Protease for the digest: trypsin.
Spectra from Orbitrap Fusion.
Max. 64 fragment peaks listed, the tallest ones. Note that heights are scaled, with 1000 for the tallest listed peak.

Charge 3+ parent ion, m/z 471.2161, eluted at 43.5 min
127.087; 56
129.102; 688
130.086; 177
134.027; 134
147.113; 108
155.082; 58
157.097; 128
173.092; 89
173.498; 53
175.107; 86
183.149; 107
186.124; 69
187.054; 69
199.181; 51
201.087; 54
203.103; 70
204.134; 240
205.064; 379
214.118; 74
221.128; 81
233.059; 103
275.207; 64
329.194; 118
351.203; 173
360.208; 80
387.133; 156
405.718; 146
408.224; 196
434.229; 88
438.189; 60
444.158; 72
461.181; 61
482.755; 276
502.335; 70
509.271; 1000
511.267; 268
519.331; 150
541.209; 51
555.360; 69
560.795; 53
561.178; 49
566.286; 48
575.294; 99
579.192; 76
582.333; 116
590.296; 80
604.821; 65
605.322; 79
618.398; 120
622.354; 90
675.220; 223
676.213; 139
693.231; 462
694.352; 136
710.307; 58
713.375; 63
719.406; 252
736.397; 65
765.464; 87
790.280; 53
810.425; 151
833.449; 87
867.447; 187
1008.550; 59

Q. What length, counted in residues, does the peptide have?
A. Residue count: 13.

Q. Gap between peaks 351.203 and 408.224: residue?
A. They sit 57.021 apart, and that matches glycine (G) (residue mass 57.021).

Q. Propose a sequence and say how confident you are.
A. C(+58.01)AGC(+58.01)KNPITGFGK
How sure: 99%

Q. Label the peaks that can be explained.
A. y1-18 at 129.10, y1-17 at 130.09, a1 at 134.03, y1 at 147.11, y2-18 at 186.12, y2 at 204.13, a2 at 205.06, b2 at 233.06, y3 at 351.20, y7^2+ at 360.21, b7-17^2+ at 387.13, y4 at 408.22, int. GC(+58.01)KN at 461.18, y5 at 509.27, b5-18 at 561.18, b5 at 579.19, y11^2+ at 590.30, y6 at 622.35, b6-18 at 675.22, b6 at 693.23, y7 at 719.41, b7 at 790.28, y8 at 833.45

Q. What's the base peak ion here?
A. For m/z 509.271, the assignment is y5: the last 5 residues (TGFGK), charge 1+.

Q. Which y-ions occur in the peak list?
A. y1, y2, y3, y4, y5, y6, y7, y8 and y11.

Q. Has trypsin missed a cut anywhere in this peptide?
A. 1 missed: after K5.

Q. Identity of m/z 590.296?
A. At m/z 590.296 the ion is y11^2+, which denotes the last 11 residues (GCKNPITGFGK), charge 2+.